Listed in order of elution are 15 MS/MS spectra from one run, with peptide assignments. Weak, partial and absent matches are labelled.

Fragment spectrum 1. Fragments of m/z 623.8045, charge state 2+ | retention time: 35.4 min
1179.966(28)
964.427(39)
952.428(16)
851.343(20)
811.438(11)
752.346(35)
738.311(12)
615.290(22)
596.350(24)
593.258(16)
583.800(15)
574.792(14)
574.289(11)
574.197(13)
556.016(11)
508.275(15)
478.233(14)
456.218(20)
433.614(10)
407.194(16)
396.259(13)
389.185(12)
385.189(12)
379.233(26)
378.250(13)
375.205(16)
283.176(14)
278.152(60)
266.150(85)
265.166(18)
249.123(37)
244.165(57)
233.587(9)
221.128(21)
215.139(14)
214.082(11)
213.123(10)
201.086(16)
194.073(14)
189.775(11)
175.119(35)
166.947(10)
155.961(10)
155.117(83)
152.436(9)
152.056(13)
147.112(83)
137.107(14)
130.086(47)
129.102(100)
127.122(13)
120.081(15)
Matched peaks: 129.102: y1-18; 266.150: b2-17; 147.112: y1; 278.152: y2; 130.086: y1-17; 964.427: y8; 752.346: b6-17; 379.233: b3-17; 615.290: parent-17^2+; 851.343: y7; 265.166: b2-18; 201.086: int(AE); 952.428: b8-17; 407.194: y3; 593.258: y5; 508.275: b4-17; 283.176: b2; 478.233: y4; 396.259: b3; 378.250: b3-18; 385.189: b6^2+; 389.185: y3-18
Best match: [Delta:H(2)C(2)]-QKLEEDAEMK [0.55]

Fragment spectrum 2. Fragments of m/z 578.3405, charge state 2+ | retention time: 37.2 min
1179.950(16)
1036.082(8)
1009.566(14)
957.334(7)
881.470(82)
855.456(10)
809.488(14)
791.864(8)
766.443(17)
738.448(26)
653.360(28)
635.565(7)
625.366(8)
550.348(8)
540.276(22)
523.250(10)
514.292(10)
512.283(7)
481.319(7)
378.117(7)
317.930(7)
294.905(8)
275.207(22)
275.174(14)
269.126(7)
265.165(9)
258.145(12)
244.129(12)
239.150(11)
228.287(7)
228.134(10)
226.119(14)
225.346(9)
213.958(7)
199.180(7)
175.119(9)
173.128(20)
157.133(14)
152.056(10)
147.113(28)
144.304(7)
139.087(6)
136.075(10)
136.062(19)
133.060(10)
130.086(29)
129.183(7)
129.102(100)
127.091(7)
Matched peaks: 129.102: y1-18; 881.470: b7; 130.086: y1-17; 147.113: y1; 653.360: b5; 738.448: a6; 540.276: b4; 275.207: y2; 766.443: b6; 1009.566: b8; 523.250: b4-17; 265.165: b2-17; 625.366: a5; 512.283: a4
Best match: [Delta:H(2)C(2)]-VREELIDKK [0.80]

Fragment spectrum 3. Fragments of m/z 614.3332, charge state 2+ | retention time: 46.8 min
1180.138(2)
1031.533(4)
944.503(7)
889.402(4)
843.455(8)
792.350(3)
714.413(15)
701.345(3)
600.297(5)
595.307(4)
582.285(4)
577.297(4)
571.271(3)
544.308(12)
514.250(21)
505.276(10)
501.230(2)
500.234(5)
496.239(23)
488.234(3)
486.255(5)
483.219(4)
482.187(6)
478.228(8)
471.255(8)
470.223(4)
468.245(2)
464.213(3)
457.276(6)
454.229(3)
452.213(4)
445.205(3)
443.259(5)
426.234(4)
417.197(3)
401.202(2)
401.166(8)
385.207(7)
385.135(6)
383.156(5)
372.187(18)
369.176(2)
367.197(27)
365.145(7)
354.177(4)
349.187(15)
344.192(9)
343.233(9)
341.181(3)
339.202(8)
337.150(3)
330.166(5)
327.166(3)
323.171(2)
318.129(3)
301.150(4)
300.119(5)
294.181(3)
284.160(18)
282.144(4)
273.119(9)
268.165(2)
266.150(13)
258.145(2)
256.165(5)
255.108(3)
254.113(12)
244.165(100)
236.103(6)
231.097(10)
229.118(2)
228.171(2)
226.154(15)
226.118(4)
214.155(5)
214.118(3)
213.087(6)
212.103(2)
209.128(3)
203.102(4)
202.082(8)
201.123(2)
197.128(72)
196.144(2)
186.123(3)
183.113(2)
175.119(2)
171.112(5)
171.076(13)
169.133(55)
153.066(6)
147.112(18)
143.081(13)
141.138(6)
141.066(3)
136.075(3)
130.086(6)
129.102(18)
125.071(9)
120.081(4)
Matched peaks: 244.165: y2; 197.128: b2; 169.133: a2; 367.197: b4-18; 496.239: b5-18; 514.250: b5; 129.102: y1-18; 147.112: y1; 284.160: b3; 372.187: int(VASN); 714.413: y7; 226.154: y2-18; 266.150: b3-18; 544.308: y5; 231.097: int(TE); 273.119: int(ASN); 343.233: y3; 202.082: int(SN); 843.455: y8; 944.503: y9; 385.207: b4; 457.276: y4; 130.086: y1-17; 213.087: int(TE-18); 330.166: int(TEV); 300.119: int(STE-18); 256.165: a3; 486.255: a5; 171.112: int(VA); 1031.533: y10; 595.307: b6-18; 203.102: int(TE-28); 301.150: int(SNV); 186.123: int(NV-28); 255.108: int(ASN-18); 318.129: int(STE); 417.197: int(STEV); 214.118: int(NV); 229.118: int(EV); 201.123: int(EV-28); 401.202: int(TEVA); 258.145: int(VAS)
Best match: [Delta:H(2)C(2)]-LGSTEVASNVPK [0.90]

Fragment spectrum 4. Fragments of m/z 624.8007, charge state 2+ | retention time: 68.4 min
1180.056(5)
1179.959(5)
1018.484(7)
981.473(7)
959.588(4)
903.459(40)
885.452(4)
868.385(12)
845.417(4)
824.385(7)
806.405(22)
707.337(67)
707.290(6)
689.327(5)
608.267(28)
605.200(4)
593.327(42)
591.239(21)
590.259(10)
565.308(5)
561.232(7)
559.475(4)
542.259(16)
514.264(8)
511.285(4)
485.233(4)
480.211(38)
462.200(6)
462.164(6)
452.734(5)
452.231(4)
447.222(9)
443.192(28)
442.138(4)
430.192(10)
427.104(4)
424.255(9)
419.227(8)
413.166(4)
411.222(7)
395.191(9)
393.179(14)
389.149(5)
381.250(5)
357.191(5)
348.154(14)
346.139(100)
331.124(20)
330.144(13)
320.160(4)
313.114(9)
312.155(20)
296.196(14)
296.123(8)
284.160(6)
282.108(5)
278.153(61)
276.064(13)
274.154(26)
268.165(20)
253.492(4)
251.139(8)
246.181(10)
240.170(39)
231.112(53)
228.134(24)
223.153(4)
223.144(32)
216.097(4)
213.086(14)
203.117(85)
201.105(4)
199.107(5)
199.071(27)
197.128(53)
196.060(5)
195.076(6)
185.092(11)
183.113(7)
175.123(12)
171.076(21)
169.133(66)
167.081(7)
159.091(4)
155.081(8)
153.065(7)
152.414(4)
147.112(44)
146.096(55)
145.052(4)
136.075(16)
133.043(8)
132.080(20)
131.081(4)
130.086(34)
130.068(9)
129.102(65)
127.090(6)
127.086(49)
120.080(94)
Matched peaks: 346.139: b3; 120.080: imm(F); 203.117: a2; 707.337: y6; 169.133: int(PV-28); 129.102: y1-18; 278.153: y2; 146.096: a1; 231.112: b2; 197.128: int(PV); 147.112: y1; 903.459: y8; 480.211: y4; 130.086: y1-17; 443.192: b4; 608.267: y5; 228.134: int(VQ); 806.405: y7; 591.239: y5-17; 331.124: int(QSD); 312.155: int(DPV); 542.259: b5; 296.196: int(PVV); 213.086: int(DP); 393.179: y3; 185.092: int(DP-28); 590.259: y5-18; 430.192: int(VQSD); 424.255: int(PVVQ); 395.191: y7-17^2+; 313.114: int(QSD-18); 296.123: y5-17^2+; 514.264: a5; 1018.484: y9; 411.222: int(DPVV); 462.164: int(QSDM); 462.200: y4-18; 689.327: y6-18; 511.285: int(PVVQS); 216.097: int(QS); 885.452: y8-18; 452.231: y8^2+
Best match: [Delta:H(2)C(2)]-FGDPVVQSDMK [0.90]

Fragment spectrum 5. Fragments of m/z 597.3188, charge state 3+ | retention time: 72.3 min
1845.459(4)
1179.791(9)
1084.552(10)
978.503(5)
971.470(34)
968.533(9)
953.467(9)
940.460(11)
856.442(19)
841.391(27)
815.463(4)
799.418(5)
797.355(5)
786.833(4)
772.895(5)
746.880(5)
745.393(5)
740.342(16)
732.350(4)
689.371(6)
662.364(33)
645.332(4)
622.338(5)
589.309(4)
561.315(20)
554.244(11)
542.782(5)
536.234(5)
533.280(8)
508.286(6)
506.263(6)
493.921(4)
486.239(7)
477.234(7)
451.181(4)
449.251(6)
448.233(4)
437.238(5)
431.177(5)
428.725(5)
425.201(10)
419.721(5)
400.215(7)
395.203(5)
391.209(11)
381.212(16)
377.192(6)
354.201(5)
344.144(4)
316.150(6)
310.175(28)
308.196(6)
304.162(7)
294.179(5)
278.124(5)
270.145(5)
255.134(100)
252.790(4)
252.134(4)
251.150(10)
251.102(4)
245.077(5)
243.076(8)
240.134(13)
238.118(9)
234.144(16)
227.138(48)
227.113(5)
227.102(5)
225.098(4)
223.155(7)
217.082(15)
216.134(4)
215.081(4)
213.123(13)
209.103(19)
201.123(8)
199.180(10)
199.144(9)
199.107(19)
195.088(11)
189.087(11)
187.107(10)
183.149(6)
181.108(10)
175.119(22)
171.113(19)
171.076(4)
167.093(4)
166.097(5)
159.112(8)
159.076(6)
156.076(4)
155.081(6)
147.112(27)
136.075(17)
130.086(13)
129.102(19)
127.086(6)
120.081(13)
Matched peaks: 971.470: y8; 662.364: y5; 175.119: y1; 561.315: y4; 199.107: b2; 171.113: a2; 856.442: y7; 391.209: y6-18^2+; 1084.552: y9; 953.467: y8-18; 304.162: b6^2+; 477.234: y8-18^2+; 400.215: y6^2+; 486.239: y8^2+; 449.251: b4; 419.721: y7-18^2+; 395.203: int(HASV); 294.179: b3-18; 542.782: y9^2+; 428.725: y7^2+; 799.418: y6; 589.309: b6-18; 448.233: y3; 645.332: y5-17
Best match: TPLHASVIN[Deamidated]GHTLC[Carbamidomethyl]LR [0.90]

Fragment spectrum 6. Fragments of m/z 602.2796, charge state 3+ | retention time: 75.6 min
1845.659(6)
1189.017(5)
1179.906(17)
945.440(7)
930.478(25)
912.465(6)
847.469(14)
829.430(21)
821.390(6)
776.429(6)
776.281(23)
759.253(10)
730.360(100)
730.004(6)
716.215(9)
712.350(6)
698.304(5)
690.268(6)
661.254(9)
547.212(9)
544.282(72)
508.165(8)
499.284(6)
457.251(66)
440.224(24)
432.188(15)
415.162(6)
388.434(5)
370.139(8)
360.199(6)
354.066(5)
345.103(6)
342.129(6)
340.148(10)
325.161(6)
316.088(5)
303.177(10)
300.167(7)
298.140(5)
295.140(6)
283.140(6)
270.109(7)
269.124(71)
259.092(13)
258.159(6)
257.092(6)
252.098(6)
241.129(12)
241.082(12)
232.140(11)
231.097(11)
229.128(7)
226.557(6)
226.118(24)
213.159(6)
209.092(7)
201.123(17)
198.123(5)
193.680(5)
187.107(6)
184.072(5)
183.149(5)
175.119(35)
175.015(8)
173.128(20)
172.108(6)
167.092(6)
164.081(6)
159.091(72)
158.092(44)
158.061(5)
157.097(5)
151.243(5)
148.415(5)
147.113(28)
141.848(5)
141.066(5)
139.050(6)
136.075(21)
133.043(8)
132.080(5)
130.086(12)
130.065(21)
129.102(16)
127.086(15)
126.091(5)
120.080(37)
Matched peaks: 730.360: y6; 159.091: imm(W); 544.282: y5; 269.124: b2; 457.251: y4; 158.092: y1-17; 175.119: y1; 930.478: y8; 226.118: int(PQ); 440.224: y4-17; 776.281: b6; 829.430: y7; 136.075: imm(Y); 173.128: int(VT-28); 201.123: int(VT); 432.188: b3; 241.129: a2; 232.140: y2; 759.253: b6-17; 661.254: b5; 547.212: b4; 508.165: int(YDND); 229.128: y4^2+; 360.199: y3; 345.103: int(DND); 252.098: b2-17; 283.140: int(PQG); 415.162: b3-17; 912.465: y8-18; 712.350: y6-18; 141.066: b1; 198.123: int(PQ-28)
Best match: [Delta:H(2)C(2)]-NQYDNDVTVWSPQGR [0.85]

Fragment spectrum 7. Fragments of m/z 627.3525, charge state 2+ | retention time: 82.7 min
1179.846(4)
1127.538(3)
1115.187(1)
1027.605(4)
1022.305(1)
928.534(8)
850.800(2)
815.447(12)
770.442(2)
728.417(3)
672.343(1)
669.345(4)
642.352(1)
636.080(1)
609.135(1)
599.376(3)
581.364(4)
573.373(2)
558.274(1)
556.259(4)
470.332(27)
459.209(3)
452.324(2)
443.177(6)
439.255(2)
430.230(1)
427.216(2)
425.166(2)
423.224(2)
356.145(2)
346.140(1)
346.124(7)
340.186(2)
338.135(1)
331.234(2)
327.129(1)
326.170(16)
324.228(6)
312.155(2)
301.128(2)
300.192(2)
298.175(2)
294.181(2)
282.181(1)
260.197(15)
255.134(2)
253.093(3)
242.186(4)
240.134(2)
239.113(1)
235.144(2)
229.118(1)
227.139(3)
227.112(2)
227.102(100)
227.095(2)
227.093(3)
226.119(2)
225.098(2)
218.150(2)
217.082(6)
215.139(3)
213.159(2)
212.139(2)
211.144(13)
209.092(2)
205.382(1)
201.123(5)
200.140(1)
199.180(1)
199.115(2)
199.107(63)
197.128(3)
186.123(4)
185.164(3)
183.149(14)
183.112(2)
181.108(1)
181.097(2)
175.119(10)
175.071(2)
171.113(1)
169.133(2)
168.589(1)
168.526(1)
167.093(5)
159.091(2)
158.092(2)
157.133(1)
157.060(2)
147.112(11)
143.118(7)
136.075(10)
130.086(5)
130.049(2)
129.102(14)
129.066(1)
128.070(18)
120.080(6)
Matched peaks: 227.102: b2; 199.107: a2; 470.332: y4; 326.170: b3; 260.197: y2; 183.149: int(PI-28); 129.102: y1-18; 211.144: int(PI); 815.447: y7; 147.112: y1; 928.534: y8; 346.124: int(SEE); 443.177: int(SEEP); 217.082: int(SE); 324.228: int(PIL); 201.123: int(LS); 130.086: y1-17; 581.364: y5-18; 1027.605: y9; 242.186: y2-18; 185.164: int(VL-28); 599.376: y5; 728.417: y6; 459.209: int(LSEE); 298.175: a3; 183.112: int(LS-18); 213.159: int(VL); 439.255: b4; 209.092: b2-18; 356.145: int(EEP); 452.324: y4-18; 300.192: y5^2+; 340.186: int(EPI); 338.135: int(EEP-18); 229.118: int(EV)
Best match: [Delta:H(2)C(2)]-AEVLSEEPILK [0.85]

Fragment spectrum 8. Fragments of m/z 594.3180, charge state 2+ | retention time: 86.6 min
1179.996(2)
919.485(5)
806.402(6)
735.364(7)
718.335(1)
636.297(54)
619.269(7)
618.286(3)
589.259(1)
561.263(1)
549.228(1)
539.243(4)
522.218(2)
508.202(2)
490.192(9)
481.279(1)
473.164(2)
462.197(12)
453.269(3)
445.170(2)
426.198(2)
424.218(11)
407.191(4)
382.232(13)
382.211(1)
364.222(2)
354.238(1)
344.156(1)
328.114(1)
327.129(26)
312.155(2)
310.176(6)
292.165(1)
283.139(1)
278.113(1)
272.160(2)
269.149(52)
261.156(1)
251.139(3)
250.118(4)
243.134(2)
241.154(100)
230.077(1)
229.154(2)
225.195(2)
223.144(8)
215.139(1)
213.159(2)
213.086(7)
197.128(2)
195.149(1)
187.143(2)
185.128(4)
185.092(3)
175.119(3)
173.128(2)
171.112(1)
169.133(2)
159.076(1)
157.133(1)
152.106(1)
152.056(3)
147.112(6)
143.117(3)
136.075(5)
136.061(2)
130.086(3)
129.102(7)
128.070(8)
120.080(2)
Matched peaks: 241.154: a2; 636.297: y5; 269.149: b2; 327.129: int(PDN); 382.232: b3; 424.218: y3; 490.192: int(PDNY); 128.070: a1; 735.364: y6; 129.102: y1-18; 619.269: y5-17; 213.086: int(PD); 310.176: y2; 147.112: y1; 806.402: y7; 136.075: imm(Y); 919.485: y8; 539.243: y4; 407.191: y3-17; 185.128: int(LA); 250.118: int(NY-28); 143.117: int(AV-28); 251.139: b2-18; 453.269: b4; 130.086: y1-17; 618.286: y5-18; 185.092: int(PD-28); 364.222: b3-18; 169.133: int(VP-28); 312.155: int(VPD); 197.128: int(VP); 522.218: y4-17; 426.198: int(VPDN); 230.077: int(DN); 278.113: int(NY); 157.133: int(LA-28); 354.238: a3; 292.165: y2-18; 718.335: y6-17; 171.112: int(AV)
Best match: [Delta:H(2)C(2)]-ELLAVPDNYK [0.90]

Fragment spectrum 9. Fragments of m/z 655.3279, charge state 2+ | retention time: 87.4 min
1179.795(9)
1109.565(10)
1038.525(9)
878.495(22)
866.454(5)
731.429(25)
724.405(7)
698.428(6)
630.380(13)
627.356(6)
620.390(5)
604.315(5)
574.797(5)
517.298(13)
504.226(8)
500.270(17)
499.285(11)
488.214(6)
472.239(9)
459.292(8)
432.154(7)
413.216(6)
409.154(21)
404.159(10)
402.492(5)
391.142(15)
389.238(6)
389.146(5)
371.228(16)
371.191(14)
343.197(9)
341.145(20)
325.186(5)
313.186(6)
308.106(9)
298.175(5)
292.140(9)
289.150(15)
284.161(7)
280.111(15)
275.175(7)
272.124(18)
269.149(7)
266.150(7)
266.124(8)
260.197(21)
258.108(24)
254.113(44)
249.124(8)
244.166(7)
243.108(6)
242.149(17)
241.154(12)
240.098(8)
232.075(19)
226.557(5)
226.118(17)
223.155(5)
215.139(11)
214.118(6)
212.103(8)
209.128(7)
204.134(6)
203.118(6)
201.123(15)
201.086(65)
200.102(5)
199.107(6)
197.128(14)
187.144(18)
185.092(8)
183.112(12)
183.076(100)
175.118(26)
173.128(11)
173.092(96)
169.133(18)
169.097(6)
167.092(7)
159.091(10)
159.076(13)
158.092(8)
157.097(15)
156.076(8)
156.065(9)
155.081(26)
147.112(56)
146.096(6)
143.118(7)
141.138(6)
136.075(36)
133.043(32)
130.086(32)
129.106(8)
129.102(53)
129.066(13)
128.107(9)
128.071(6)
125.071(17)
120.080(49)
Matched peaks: 183.076: b2-18; 173.092: a2; 201.086: b2; 147.112: y1; 129.102: y1-18; 120.080: imm(F); 254.113: b3-18; 130.086: y1-17; 133.043: imm(C(cam)); 731.429: y6; 258.108: int(QE); 878.495: y7; 409.154: int(C[Carbamidomethyl]FT); 260.197: y2; 232.075: int(AC[Carbamidomethyl]); 187.144: int(TL-28); 272.124: b3; 500.270: y4-17; 242.149: int(LQ); 371.228: y3-18; 280.111: int(C[Carbamidomethyl]F-28); 391.142: int(C[Carbamidomethyl]FT-18); 197.128: int(TL-18); 371.191: int(LQE); 630.380: y5; 159.076: int(SA); 517.298: y4; 499.285: y4-18; 215.139: int(TL); 404.159: a4; 1109.565: y9; 308.106: int(C[Carbamidomethyl]F); 1038.525: y8; 343.197: int(TLQ); 472.239: int(TLQE); 249.124: int(FT); 240.098: int(QE-18); 432.154: b4; 389.238: y3; 325.186: int(TLQ-18)
Best match: [Delta:H(2)C(2)]-SSAC[Carbamidomethyl]FTLQELK [0.90]

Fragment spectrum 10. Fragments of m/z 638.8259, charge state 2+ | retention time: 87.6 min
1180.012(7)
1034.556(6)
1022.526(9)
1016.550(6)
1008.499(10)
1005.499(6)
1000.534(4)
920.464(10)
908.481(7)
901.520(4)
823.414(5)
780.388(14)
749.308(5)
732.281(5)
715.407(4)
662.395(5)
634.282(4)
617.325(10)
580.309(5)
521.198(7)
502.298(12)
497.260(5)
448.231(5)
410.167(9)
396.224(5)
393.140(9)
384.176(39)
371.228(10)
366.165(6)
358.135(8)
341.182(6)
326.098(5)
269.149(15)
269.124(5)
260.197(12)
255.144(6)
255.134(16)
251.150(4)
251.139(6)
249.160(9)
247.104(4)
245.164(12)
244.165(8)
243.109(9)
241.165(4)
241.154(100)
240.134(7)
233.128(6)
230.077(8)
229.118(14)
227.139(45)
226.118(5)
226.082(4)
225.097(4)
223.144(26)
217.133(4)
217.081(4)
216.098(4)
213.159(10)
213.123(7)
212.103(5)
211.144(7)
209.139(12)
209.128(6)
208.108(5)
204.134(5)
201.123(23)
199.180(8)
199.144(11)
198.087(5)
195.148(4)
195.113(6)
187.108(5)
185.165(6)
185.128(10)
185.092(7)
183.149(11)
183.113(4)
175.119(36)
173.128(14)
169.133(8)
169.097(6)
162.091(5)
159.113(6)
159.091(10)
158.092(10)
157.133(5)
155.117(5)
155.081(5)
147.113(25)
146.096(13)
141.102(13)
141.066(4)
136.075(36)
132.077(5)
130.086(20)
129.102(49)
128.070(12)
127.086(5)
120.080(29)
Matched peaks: 241.154: a2; 129.102: y1-18; 384.176: b3; 136.075: imm(Y); 147.113: y1; 130.086: y1-17; 269.149: b2; 780.388: y6; 128.070: a1; 502.298: y4; 260.197: y2; 371.228: y3-17; 617.325: y5; 1008.499: y8; 393.140: int(YDN); 358.135: int(DNQ); 521.198: int(YDNQ); 366.165: b3-18; 251.139: b2-18; 497.260: b4
Best match: [Delta:H(2)C(2)]-ELDLYDNQIK [0.80]

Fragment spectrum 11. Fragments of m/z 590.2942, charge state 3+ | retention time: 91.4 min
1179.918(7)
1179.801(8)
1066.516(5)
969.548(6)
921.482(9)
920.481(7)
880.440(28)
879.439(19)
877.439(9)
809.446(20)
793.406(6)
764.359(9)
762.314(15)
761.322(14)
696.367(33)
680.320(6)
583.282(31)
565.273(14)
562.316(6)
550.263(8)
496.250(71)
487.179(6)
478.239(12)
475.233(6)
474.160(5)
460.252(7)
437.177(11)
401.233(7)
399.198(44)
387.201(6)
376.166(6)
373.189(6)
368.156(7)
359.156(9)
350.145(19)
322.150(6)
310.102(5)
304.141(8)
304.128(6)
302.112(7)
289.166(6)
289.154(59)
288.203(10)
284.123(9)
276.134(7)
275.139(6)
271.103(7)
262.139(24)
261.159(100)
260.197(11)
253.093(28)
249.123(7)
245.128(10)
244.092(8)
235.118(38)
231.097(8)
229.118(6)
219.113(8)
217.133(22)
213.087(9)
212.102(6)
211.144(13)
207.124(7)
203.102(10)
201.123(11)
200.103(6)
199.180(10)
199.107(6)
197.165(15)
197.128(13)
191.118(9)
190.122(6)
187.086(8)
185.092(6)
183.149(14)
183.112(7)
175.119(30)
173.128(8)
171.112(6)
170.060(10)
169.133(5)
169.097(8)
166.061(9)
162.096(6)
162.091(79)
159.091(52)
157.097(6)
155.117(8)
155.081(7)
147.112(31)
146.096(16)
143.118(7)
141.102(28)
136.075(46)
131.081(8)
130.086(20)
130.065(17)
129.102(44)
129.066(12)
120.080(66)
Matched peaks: 261.159: a2; 496.250: y4; 289.154: b2; 159.091: imm(W); 136.075: imm(Y); 399.198: y3; 129.102: y1-18; 696.367: y6; 583.282: y5; 147.112: y1; 262.139: y2; 809.446: y7; 130.086: y1-17; 350.145: int(PHD); 761.322: b6; 565.273: y5-18; 478.239: y4-18; 437.177: int(SPHD); 304.141: int(SPH-18); 460.252: y8-18^2+; 920.481: y8-17; 200.103: y3^2+; 322.150: int(SPH); 475.233: b3
Best match: [Delta:H(2)C(2)]-VYWDNGAQIISPHDK [0.90]

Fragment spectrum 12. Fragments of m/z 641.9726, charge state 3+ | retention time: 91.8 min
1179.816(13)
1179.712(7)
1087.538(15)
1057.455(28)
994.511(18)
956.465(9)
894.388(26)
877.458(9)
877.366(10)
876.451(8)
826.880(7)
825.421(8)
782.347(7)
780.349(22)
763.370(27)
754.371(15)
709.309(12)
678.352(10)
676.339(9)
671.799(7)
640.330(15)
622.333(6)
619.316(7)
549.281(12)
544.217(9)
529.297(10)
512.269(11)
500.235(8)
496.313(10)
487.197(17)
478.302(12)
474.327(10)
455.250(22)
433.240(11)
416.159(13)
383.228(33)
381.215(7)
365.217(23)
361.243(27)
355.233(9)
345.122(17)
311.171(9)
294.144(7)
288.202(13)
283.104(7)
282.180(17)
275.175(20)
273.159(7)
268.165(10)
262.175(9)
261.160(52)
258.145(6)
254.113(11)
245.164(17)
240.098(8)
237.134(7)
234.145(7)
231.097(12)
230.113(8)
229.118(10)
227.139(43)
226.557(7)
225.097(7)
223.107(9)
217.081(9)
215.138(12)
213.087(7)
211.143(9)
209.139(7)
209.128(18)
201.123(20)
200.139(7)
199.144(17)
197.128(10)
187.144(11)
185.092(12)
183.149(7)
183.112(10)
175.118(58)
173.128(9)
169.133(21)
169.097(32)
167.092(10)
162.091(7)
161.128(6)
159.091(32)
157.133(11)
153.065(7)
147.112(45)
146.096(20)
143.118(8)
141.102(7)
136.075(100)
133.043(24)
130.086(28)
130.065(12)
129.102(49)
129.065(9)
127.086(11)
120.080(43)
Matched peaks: 136.075: imm(Y); 175.118: y1; 227.139: b2; 1057.455: y8; 894.388: y7; 133.043: imm(C(cam)); 455.250: b4; 780.349: y6; 209.128: b2-18; 199.144: a2; 754.371: b7; 640.330: b6; 288.202: y2; 549.281: y4; 709.309: y5; 512.269: b5; 877.366: y7-17
Best match: [Delta:H(2)C(2)]-LSLDGQNIYNAC[Carbamidomethyl]C[Carbamidomethyl]TLR [0.90]

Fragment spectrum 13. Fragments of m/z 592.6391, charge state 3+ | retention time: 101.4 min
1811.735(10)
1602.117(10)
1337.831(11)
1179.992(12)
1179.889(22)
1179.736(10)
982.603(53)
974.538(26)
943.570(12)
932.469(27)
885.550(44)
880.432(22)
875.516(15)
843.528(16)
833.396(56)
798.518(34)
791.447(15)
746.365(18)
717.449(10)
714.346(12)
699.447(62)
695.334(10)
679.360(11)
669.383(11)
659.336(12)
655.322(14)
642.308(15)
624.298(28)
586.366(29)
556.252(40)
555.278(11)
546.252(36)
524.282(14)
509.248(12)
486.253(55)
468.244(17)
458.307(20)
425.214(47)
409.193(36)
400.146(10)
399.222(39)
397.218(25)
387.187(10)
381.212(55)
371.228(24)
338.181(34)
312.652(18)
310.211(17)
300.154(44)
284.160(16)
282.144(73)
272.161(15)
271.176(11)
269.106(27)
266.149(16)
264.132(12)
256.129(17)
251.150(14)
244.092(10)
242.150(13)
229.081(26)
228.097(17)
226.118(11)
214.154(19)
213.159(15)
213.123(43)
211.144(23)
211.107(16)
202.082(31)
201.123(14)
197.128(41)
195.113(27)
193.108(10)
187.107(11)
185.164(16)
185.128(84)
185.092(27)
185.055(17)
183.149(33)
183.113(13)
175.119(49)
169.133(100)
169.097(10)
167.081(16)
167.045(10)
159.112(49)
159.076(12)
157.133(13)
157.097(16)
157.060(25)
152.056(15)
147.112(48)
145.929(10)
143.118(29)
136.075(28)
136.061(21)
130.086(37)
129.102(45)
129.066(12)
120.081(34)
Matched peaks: 185.128: a2; 282.144: b3-18; 833.396: y7; 486.253: b5; 381.212: b4-18; 147.112: y1; 425.214: int(SSLH); 129.102: y1-18; 300.154: b3; 213.123: b2; 399.222: b4; 130.086: y1-17; 546.252: y4; 409.193: y3; 338.181: int(SLH); 195.113: b2-18; 932.469: y8; 371.228: a4; 746.365: y6; 468.244: b5-18; 272.161: a3; 642.308: b7-18; 659.336: y5; 555.278: b6-18; 400.146: int(HMM)
Best match: [Delta:H(2)C(2)]-VSSVSSSALVSSLHMMK [0.90]

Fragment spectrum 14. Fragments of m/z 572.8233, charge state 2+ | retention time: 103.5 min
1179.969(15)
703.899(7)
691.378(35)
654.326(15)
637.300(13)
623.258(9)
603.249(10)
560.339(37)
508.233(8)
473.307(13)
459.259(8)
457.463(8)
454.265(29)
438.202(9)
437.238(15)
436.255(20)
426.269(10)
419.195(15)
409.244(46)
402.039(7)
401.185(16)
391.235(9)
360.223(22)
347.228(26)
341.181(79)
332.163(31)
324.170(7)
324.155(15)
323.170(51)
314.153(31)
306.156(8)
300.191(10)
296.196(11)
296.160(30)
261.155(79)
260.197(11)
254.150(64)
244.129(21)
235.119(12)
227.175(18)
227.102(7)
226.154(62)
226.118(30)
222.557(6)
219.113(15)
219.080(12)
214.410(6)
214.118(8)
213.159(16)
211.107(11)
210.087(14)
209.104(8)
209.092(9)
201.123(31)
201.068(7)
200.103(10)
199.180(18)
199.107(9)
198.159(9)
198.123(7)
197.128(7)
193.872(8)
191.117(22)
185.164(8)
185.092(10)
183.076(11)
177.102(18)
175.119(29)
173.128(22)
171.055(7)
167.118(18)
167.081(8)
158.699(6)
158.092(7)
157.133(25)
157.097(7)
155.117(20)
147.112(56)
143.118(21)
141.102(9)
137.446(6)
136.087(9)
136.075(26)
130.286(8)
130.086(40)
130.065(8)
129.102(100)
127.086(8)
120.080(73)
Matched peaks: 129.102: y1-18; 261.155: y2; 341.181: b3; 254.150: b2; 226.154: a2; 147.112: y1; 323.170: b3-18; 130.086: y1-17; 560.339: y5; 691.378: y6; 332.163: int(SLM); 314.153: int(SLM-18); 454.265: b4; 360.223: y3; 244.129: y2-17; 436.255: b4-18; 419.195: int(SLMS); 654.326: b6-18; 437.238: b4-17; 324.155: b3-17; 473.307: y4; 426.269: a4; 300.191: int(SLV)
Best match: [Delta:H(2)C(2)]-LNSLMSLVNK [0.90]

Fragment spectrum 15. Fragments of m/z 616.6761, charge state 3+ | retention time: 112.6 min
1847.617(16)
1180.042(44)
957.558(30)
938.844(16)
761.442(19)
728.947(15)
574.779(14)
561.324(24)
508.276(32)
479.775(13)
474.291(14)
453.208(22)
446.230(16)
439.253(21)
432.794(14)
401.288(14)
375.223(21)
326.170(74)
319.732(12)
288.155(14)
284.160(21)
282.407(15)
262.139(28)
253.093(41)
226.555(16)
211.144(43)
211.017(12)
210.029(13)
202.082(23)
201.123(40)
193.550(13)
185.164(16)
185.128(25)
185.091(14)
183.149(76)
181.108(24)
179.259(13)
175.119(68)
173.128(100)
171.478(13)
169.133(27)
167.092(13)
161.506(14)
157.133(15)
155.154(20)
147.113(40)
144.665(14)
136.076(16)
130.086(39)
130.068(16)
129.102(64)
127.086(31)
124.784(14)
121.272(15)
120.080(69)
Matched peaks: 183.149: a2; 326.170: b3; 129.102: y1-18; 211.144: b2; 147.113: y1; 130.086: y1-17; 508.276: b5-18; 957.558: y9; 262.139: y2; 561.324: y5; 453.208: int(SLHD); 284.160: int(PVS); 375.223: y3; 439.253: b4; 761.442: y7; 446.230: b8^2+; 474.291: y4; 288.155: int(SIS)
Best match: [Delta:H(2)C(2)]-LADISLHDPVSISVLDK [0.90]

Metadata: Sample origin: Homo sapiens. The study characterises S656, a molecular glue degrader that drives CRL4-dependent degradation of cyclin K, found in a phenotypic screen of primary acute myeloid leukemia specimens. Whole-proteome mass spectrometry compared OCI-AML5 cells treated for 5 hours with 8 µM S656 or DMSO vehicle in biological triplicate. Experimental condition: strain: OCI-AML5; material: cells. Proteins were cut into peptides with trypsin. Fragment spectra were generated by HCD and measured on Q Exactive HF.